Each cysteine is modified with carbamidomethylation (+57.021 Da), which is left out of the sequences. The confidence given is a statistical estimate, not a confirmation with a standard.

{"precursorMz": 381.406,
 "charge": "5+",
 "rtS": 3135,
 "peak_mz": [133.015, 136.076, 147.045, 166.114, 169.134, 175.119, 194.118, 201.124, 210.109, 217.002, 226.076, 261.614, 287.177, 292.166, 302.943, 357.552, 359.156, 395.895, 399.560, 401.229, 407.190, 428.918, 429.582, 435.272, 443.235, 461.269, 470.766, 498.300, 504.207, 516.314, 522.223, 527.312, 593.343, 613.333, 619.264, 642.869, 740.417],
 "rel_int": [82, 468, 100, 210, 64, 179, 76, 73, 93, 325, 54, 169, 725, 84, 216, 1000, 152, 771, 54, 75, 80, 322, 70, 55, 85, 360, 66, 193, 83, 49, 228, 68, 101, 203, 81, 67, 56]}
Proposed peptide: YKDDPVDLRLDIERR
Match confidence: near certain, 99%
Mods: none | Formula: C82H135N25O27 | Intensity explained: 78% | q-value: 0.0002 | Taxon: Homo sapiens | Precursor neutral mass: 1901.994 Da
Annotation:
175.119: y(1)
166.114: y(2)++
287.177: y(4)++
401.229: y(6)++
357.552: y(8)+++
593.343: y(9)++
395.895: y(9)+++
642.869: y(10)++
428.918: y(10)+++
461.269: y(11)+++
292.166: b(2)
407.190: b(3)
522.223: b(4)
261.614: b(4)++
619.264: b(5)
443.235: y(3)-NH3
470.766: y(7)-NH3++
527.312: y(8)-NH3++
504.207: b(4)-H2O
359.156: KDD internal
498.300: DLRL internal
136.076: imm. Y

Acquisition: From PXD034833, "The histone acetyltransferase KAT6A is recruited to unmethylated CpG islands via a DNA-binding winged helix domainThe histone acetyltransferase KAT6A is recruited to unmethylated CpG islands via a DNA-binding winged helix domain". The origin of the sample is Homo sapiens. Recorded for this sample: strain: HEK293; material: cells; extract: FLAG immunoprecipitation. Protease: trypsin. Fragmentation: HCD; instrument: Q Exactive HF.